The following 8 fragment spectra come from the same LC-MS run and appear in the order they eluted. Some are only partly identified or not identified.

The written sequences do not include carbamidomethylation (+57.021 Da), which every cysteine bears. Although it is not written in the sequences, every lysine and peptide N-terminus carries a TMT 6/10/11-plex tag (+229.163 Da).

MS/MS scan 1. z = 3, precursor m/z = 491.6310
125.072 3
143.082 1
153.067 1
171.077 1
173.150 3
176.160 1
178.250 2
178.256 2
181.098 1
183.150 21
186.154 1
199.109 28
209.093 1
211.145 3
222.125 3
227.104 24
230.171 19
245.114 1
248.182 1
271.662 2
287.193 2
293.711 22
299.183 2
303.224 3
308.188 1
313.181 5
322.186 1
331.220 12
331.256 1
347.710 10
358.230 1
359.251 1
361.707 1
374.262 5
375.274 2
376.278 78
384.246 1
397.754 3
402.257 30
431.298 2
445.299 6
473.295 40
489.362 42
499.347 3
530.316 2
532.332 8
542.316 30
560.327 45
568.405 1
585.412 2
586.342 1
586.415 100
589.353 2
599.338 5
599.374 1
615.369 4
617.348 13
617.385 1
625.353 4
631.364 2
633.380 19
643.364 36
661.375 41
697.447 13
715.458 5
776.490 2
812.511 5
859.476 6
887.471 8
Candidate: TAASTPEPIK
Confidence in the match: 99%
PTMs: only the fixed ones
Precursor mass error: +4.1 ppm
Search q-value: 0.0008
Organism: Desulfitobacterium hafniense
Precursor neutral mass: 1471.871 Da
Fragment annotation: 143.082 int(AA), 181.098 int(TP-H2O), 183.150 int(PI-CO), 199.109 int(TP), 209.093 int(PE-H2O), 211.145 int(PI), 227.104 int(PE), 230.171 tag ion, 293.711 y3^2, 303.224 a1, 331.220 b1, 358.230 y4^2, 359.251 y1-NH3, 374.262 a2, 376.278 y1, 384.246 b2-H2O, 397.754 y5-H2O^2, 402.257 b2, 445.299 a3, 473.295 b3, 489.362 y2, 532.332 a4, 542.316 b4-H2O, 560.327 b4, 568.405 y3-H2O, 586.415 y3, 633.380 a5, 643.364 b5-H2O, 661.375 b5, 697.447 y4-H2O, 715.458 y4, 812.511 y5, 859.476 a7, 887.471 b7

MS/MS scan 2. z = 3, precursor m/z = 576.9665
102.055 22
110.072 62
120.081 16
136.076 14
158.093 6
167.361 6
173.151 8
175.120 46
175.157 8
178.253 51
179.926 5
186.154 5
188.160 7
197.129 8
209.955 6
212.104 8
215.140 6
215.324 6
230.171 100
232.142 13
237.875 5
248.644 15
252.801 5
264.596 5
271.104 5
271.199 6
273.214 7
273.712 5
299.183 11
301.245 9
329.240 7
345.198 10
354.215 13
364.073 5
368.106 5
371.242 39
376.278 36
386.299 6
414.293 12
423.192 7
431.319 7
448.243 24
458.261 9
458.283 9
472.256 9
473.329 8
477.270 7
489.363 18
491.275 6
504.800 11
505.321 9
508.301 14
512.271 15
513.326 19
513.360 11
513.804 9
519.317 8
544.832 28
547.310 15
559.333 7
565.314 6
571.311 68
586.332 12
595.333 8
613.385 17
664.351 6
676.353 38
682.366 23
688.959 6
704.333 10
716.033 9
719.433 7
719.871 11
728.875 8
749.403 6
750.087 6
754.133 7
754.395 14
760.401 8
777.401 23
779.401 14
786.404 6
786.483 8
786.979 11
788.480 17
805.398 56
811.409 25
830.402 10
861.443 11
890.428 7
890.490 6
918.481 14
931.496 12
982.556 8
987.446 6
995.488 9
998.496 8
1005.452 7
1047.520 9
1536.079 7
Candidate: W(diox)VEELESSHPVR
Confidence in the match: 90%
PTMs: dioxidation on W1
Precursor mass error: +5.5 ppm
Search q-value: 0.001
Organism: Desulfitobacterium hafniense
Precursor neutral mass: 1727.878 Da
Fragment annotation: 102.055 immonium E, 110.072 immonium H, 158.093 y1-NH3, 175.120 y1, 230.171 tag ion, 354.215 y3-NH3, 371.242 y3, 448.243 b1, 491.275 y4-NH3, 508.301 y4, 519.317 a2, 547.310 b2, 595.333 y5, 664.351 y6-H2O, 676.353 b3, 682.366 y6, 777.401 a4, 805.398 b4, 811.409 y7, 890.490 a5, 918.481 b5, 1047.520 b6

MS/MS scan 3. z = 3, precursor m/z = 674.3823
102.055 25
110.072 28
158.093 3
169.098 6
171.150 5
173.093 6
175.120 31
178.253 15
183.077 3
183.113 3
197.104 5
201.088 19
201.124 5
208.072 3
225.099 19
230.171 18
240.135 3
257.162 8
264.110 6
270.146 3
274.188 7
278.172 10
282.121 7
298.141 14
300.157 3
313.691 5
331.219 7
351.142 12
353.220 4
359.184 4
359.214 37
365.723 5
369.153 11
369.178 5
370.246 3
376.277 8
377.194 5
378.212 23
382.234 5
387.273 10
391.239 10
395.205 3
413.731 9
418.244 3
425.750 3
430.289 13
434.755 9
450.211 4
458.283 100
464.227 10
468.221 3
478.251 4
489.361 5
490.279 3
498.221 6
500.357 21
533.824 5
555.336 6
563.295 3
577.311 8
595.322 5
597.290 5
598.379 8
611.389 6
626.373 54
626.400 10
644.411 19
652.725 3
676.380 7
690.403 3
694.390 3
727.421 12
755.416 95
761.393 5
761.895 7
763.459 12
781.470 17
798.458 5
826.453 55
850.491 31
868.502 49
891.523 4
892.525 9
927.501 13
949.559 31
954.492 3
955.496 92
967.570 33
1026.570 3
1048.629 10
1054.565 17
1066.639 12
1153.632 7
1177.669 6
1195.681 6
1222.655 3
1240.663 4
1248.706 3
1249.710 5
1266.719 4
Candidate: EVPAEAEVVSH(ox)QLLVR
Confidence in the match: 35%
Lower-ranked matches: none of these (65%)
Precursor neutral mass: 2020.125 Da
Fragment annotation: 102.055 immonium E, 110.072 immonium H, 158.093 y1-NH3, 169.098 int(PA), 173.093 int(AE-CO), 175.120 y1, 183.077 int(AE-H2O), 201.088 int(AE), 230.171 tag ion, 257.162 y2-NH3, 274.188 y2, 282.121 int(H(ox)Q), 298.141 int(PAE), 300.157 int(AEV), 331.219 a1, 351.142 int(SH(ox)Q-H2O), 359.214 b1, 369.153 int(SH(ox)Q), 369.178 int(PAEA), 370.246 y3-NH3, 387.273 y3, 391.239 y6^2, 395.205 int(H(ox)QL), 425.750 y7-H2O^2, 430.289 a2, 434.755 y7^2, 458.283 b2, 468.221 int(VSH(ox)Q), 498.221 int(PAEAE), 500.357 y4, 533.824 y9^2, 555.336 b3, 597.290 int(PAEAEV), 598.379 a4, 611.389 y5-NH3, 626.373 b4, 727.421 a5, 755.416 b5, 761.393 b12^2, 761.895 b12^2 13C, 781.470 y6, 798.458 a6, 826.453 b6, 850.491 y7-H2O, 868.502 y7, 927.501 a7, 949.559 y8-H2O, 955.496 b7, 967.570 y8, 1026.570 a8, 1048.629 y9-H2O, 1054.565 b8, 1066.639 y9, 1153.632 b9, 1177.669 y10-H2O, 1195.681 y10, 1222.655 b10-H2O, 1240.663 b10, 1248.706 y11-H2O, 1249.710 y11-H2O 13C, 1266.719 y11

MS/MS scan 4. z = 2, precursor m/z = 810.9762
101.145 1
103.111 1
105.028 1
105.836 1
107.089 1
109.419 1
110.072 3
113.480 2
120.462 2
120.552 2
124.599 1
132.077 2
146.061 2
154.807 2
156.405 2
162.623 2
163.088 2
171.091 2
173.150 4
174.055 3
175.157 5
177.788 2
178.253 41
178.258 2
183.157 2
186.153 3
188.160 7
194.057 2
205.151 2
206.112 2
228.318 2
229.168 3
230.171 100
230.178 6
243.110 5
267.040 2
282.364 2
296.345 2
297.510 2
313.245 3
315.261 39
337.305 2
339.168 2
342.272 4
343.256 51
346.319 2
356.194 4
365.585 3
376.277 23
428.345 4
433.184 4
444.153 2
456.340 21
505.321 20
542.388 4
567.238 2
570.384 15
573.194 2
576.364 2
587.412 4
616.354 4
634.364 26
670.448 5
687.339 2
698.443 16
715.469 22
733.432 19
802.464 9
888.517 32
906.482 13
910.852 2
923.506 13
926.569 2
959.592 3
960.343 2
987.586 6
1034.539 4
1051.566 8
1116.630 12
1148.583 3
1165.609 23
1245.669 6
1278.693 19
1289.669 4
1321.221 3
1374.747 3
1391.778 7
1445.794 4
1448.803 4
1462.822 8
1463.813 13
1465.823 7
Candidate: IINQW(kyn)VEEK
Confidence in the match: 90%
PTMs: oxidation to kynurenine on W5
Precursor mass error: +5.5 ppm
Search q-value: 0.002
Organism: Desulfitobacterium hafniense
Precursor neutral mass: 1619.938 Da
Fragment annotation: 230.171 tag ion, 243.110 int(NQ), 315.261 a1, 343.256 b1, 356.194 int(INQ), 376.277 y1, 428.345 a2, 433.184 int(NQW(kyn)), 456.340 b2, 505.321 y2, 542.388 a3, 570.384 b3, 616.354 y3-H2O, 634.364 y3, 670.448 a4, 698.443 b4, 733.432 y4, 802.464 precursor-NH3^2, 888.517 b5, 906.482 y5-NH3, 923.506 y5, 959.592 a6, 987.586 b6, 1034.539 y6-NH3, 1051.566 y6, 1116.630 b7, 1148.583 y7-NH3, 1165.609 y7, 1245.669 b8, 1278.693 y8

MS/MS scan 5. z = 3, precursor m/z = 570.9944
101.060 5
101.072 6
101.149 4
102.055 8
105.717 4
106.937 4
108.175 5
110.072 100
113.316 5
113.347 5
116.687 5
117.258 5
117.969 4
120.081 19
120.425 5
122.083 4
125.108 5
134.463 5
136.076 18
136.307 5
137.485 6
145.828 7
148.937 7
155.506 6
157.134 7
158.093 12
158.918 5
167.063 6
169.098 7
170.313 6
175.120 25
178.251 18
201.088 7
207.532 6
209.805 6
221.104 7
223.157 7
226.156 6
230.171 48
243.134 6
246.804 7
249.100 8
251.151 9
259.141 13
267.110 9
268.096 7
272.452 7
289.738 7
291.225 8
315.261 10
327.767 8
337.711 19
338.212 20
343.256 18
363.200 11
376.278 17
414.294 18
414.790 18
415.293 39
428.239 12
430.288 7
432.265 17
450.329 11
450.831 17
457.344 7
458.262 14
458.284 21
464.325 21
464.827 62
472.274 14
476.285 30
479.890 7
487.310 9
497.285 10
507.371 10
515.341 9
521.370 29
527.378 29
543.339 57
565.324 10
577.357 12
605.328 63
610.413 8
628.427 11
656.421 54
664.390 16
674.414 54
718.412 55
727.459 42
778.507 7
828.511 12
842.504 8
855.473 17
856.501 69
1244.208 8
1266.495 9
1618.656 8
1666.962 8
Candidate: LAELAEHLELSTR
Confidence in the match: 99%
PTMs: only the fixed ones
Precursor mass error: +5.8 ppm
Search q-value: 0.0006
Organism: Desulfitobacterium hafniense
Precursor neutral mass: 1709.961 Da
Fragment annotation: 102.055 immonium E, 110.072 immonium H, 158.093 y1-NH3, 175.120 y1, 201.088 int(AE), 223.157 int(HL-CO), 230.171 tag ion, 243.134 int(EL), 249.100 int(EH-H2O), 251.151 int(HL), 259.141 y2-NH3, 267.110 int(EH), 315.261 a1, 343.256 b1, 363.200 y3, 414.294 b2, 428.239 y7^2, 476.285 y4, 497.285 b7^2, 515.341 a3, 543.339 b3, 565.324 precursor-NH3^3, 605.328 y5, 628.427 a4, 656.421 b4, 718.412 y6, 727.459 b5, 828.511 a6, 855.473 y7, 856.501 b6

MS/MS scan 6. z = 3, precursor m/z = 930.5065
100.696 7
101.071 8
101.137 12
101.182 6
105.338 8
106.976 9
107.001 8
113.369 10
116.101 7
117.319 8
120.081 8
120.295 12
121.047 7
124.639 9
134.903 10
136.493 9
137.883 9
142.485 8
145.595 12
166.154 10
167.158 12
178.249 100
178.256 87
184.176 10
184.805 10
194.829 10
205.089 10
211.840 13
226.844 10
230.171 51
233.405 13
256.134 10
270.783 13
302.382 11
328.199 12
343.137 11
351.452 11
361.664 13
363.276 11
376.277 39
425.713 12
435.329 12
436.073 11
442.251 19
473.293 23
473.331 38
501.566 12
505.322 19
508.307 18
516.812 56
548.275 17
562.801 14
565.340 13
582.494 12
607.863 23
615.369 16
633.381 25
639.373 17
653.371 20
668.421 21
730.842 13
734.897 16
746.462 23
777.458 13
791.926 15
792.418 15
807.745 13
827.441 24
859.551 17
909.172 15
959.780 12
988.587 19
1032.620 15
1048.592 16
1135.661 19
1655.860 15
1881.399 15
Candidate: KGTAESICYNAFELIQEK with an M+1 precursor
Confidence in the match: 45%
Lower-ranked matches: KGTAESICYN(deam)AFELIQEK (45%)
Organism: Desulfitobacterium hafniense
Precursor neutral mass: 2788.498 Da (M+1 peak)
Fragment annotation (first sequence): 101.071 immonium Q, 120.081 immonium F, 230.171 tag ion, 376.277 y1, 473.293 b5^2, 505.322 y2, 508.307 b6-NH3^2, 516.812 b6^2, 615.369 y3-H2O, 633.381 y3, 653.371 b8^2, 734.897 b9^2, 746.462 y4, 791.926 b10^2, 827.441 b11^2, 859.551 y5, 988.587 y6, 1032.620 b6, 1135.661 y7

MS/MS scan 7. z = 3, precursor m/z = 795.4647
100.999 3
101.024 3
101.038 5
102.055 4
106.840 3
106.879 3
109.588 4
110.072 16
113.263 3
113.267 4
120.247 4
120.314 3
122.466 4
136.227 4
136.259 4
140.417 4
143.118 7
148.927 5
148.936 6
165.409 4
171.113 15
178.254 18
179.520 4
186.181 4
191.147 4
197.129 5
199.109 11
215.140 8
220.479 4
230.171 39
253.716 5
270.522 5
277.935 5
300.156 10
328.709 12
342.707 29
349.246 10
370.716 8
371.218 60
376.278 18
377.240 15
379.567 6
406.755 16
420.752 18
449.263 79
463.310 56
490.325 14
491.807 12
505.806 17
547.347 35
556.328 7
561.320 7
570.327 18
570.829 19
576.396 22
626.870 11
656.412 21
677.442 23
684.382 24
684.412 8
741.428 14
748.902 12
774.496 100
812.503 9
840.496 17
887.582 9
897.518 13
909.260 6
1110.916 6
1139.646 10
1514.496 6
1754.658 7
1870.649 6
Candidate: FIGHGVGLELDELPTISK with an M+1 precursor
Confidence in the match: 99%
PTMs: only the fixed ones
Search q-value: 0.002
Organism: Desulfitobacterium hafniense
Precursor neutral mass: 2383.372 Da (M+1 peak)
Fragment annotation: 102.055 immonium E, 110.072 immonium H, 143.118 int(IG-CO), 171.113 int(IG), 197.129 int(TI-H2O), 199.109 int(PT), 215.140 int(TI), 230.171 tag ion, 300.156 int(GLE), 342.707 b4^2, 349.246 a1, 371.218 b5^2, 376.278 y1, 377.240 b1, 420.752 b6^2, 449.263 b7^2, 463.310 y2, 490.325 b2, 505.806 b8^2, 547.347 b3, 561.320 b9-H2O^2, 570.327 b9^2, 570.829 b9^2 13C, 576.396 y3, 626.870 b10^2, 656.412 a4, 677.442 y4, 684.382 b11^2, 684.412 b4, 741.428 b5, 748.902 b12^2, 774.496 y5, 812.503 a6, 840.496 b6, 887.582 y6, 897.518 b7, 1139.646 b9

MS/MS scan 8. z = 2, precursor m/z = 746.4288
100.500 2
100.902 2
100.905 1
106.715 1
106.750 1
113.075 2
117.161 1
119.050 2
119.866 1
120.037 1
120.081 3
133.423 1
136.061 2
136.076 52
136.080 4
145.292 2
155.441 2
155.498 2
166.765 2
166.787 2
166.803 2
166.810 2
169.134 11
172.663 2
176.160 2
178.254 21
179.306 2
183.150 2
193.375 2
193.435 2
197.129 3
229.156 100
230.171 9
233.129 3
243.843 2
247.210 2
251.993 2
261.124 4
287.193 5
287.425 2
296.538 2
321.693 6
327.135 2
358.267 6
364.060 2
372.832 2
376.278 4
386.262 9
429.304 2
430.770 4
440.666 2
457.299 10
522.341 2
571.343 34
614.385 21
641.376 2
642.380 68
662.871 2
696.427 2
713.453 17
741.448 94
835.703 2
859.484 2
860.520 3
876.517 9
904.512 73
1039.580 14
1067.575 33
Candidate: GVANAVYYPVPL
Confidence in the match: 99%
PTMs: only the fixed ones
Precursor mass error: +6.3 ppm
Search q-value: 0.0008
Organism: Desulfitobacterium hafniense
Precursor neutral mass: 1490.843 Da
Fragment annotation: 136.076 immonium Y, 169.134 int(PV-CO), 197.129 int(PV), 229.156 y2, 230.171 tag ion, 233.129 int(YP-CO), 261.124 int(YP), 287.193 b1, 327.135 int(YY), 358.267 a2, 386.262 b2, 429.304 a3, 457.299 b3, 571.343 b4, 614.385 a5, 642.380 b5, 713.453 a6, 741.448 b6, 876.517 a7, 904.512 b7, 1039.580 a8, 1067.575 b8

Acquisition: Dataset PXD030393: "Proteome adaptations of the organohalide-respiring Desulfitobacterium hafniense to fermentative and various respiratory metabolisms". The specimen is from Desulfitobacterium hafniense DCB-2. Sample details: strain: DCB-2; material: cells; extract: OFF-Gel peptide fraction; fraction: 03. For digestion, trypsin was used. The instrument was Orbitrap Fusion Lumos, and the fragmentation method was HCD.